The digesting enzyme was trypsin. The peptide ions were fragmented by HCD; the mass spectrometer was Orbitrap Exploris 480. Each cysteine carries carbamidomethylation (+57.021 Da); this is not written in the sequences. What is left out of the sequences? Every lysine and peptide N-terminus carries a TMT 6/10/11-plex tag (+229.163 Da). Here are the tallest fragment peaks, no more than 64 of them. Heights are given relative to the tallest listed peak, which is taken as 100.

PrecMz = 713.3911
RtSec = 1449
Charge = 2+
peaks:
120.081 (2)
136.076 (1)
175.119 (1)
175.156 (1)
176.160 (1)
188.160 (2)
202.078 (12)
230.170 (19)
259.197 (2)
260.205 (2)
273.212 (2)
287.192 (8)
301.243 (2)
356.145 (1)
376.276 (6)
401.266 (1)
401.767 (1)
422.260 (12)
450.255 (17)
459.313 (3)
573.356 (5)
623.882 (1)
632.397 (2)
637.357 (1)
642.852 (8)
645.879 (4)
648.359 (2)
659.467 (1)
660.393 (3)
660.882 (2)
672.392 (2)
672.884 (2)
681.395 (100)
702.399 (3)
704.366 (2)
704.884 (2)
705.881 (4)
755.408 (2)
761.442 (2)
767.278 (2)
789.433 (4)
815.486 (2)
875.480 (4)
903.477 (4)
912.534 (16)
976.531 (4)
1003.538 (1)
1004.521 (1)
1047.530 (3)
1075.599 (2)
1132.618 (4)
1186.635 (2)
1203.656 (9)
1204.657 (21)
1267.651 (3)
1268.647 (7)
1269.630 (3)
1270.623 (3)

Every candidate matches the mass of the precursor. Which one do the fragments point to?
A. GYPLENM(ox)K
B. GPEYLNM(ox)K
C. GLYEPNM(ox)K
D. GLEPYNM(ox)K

Pick A, GYPLENM(ox)K. Matched ions (b and y): 8 for A, 5 for B, 5 for C and 5 for D.

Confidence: 99%
Matched peaks:
376.276 y1
637.357 y3
976.531 y6
287.192 b1
450.255 b2
660.393 b4
789.433 b5
903.477 b6
459.313 y2-CH4SO
573.356 y3-CH4SO
702.399 y4-CH4SO
815.486 y5-CH4SO
912.534 y6-CH4SO
1075.599 y7-CH4SO
259.197 a1
422.260 a2
632.397 a4
761.442 a5
875.480 a6
681.395 parent-CH4SO 2+
704.884 parent-NH3 2+
136.076 immonium Y
230.170 cleaved tag